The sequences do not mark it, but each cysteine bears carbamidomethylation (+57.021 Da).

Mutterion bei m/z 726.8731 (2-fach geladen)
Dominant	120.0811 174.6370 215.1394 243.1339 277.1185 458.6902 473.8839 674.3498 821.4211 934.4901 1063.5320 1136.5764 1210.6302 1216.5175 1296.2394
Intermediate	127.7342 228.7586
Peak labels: y(6) 674.3498 | y(7) 821.4211 | y(8) 934.4901 | y(9) 1063.5320 | y(10) 1210.6302 | b(2) 243.1339 | a(2) 215.1394 | internal-EF 277.1185 | imm. F 120.0811
Peptide call: IEFELFSDVTPR
Confidence in the match: high
Chemical formula: C67H101N15O21; Monoisotopic mass: 1451.7296 Da; Share of listed intensity explained: 68%; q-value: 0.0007; From protein: Peptidyl-prolyl cis-trans isomerase (AO090120000486, Q2U5W2); Location: 20-31; Measured neutral mass: 1451.732 Da; Residues the ladder does not order: I1-E2, S7-R12

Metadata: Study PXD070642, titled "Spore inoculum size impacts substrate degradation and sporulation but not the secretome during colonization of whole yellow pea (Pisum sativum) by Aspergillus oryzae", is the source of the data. Species listed for the study: Lathyrus oleraceus and Aspergillus oryzae RIB40. Proteins were cut into peptides with trypsin. Acquisition was done on Orbitrap Exploris 480.